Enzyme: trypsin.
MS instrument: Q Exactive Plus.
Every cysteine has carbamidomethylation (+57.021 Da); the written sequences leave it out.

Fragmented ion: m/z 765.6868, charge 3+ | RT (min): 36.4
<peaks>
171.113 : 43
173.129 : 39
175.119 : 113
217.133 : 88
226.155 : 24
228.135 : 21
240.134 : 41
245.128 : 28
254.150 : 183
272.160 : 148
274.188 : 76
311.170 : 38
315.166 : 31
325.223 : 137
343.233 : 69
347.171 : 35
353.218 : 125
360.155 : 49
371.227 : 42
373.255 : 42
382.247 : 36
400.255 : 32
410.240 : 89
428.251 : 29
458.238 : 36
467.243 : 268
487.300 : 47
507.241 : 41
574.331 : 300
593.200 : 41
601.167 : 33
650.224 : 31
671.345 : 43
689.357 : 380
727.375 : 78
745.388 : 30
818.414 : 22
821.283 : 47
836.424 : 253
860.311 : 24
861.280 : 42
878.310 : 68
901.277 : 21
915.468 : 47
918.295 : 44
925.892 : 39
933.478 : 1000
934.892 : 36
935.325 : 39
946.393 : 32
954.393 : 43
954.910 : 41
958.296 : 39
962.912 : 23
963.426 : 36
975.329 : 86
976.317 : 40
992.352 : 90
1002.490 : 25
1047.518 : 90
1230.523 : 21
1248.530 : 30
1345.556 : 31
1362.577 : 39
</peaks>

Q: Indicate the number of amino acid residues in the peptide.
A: A total of 21 residues.

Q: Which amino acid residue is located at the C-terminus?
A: Arginine, written R.

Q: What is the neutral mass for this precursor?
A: Take the m/z, subtract 1.00728, multiply what remains by 3, and you get 2294.039 Da.

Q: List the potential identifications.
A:
#1 LGTVGPGYCDNNNPFDSNVVR [99%]

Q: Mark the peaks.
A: y1 at 175.119 | y2 at 274.188 | y3 at 373.255 | y4 at 487.300 | y5 at 574.331 | y6 at 689.357 | y7 at 836.424 | y8 at 933.478 | y8²⁺ at 467.243 | y9 at 1047.518 | y17²⁺ at 962.912 | b2 at 171.113 | b3 at 272.160 | b4 at 371.227 | b5 at 428.251 | b8 at 745.388 | b12 at 1248.530 | b13 at 1362.577 | y6-H2O at 671.345 | y7-H2O at 818.414 | y8-H2O at 915.468 | y8-H2O²⁺ at 458.238 | y16-NH3²⁺ at 925.892 | y17-NH3²⁺ at 954.393 | b3-H2O at 254.150 | b4-H2O at 353.218 | b5-H2O at 410.240 | b8-H2O at 727.375 | b12-H2O at 1230.523 | b13-NH3 at 1345.556 | a4 at 343.233 | a5 at 400.255 | int. PF-CO at 217.133 | int. PF at 245.128 | int. VGPG at 311.170 | int. GTVG at 315.166 | int. PFD at 360.155 | int. PGYCD at 593.200

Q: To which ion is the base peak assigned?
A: m/z 933.478 is labelled y8, which refers to the last 8 residues (PFDSNVVR), charge 1+.